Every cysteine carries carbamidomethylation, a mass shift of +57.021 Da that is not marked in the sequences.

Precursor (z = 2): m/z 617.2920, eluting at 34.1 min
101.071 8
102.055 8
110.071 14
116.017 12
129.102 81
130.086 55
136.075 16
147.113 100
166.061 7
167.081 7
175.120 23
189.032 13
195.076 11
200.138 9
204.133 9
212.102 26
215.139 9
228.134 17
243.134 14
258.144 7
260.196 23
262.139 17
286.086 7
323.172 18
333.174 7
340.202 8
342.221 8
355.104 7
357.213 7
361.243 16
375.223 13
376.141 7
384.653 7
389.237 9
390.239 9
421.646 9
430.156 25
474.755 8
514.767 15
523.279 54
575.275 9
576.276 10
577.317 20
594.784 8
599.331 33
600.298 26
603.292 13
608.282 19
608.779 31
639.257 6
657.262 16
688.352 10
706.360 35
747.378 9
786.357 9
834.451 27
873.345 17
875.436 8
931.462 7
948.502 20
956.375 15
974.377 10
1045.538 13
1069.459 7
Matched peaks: y_1 = 147.113, y_2 = 260.196, y_3 = 361.243, y_5 = 577.317, y_6 = 706.360, y_7 = 834.451, y_8 = 948.502, y_8++ = 474.755, y_9 = 1045.538, y_9++ = 523.279, b_1 = 189.032, b_2 = 286.086, b_5 = 657.262, b_7 = 873.345, b_8 = 974.377, y_1-H2O = 129.102, y_1-NH3 = 130.086, y_6-H2O = 688.352, y_8-NH3 = 931.462, y_9-NH3++ = 514.767, b_5-H2O = 639.257, b_8-H2O = 956.375, b_9-H2O = 1069.459, precursor-H2O++ = 608.282, precursor-NH3++ = 608.779, internal PN = 212.102, internal TI = 215.139, internal KE = 258.144, immonium E = 102.055
Top candidate: [+27.9949]-CPNKESETIK
Assignment confidence: high, 90%
Formula: C50H84N14O20S
Monoisotopic mass: 1232.5707 Da
Precursor error: -1.0 ppm
Intensity explained: 62%
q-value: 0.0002
Source protein: Integrin beta-1 (Itgb1, P09055)
Position in protein: 435-444
Neutral mass: 1232.569 Da
Order not fixed by the main ion series: S6-E7

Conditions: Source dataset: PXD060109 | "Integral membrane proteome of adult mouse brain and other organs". The sample under study is from Mus musculus. Sample conditions: genotype: wild type; material: spleen; extract: integral membrane fraction (carbonate-extracted); time: adult. The sample was digested using trypsin.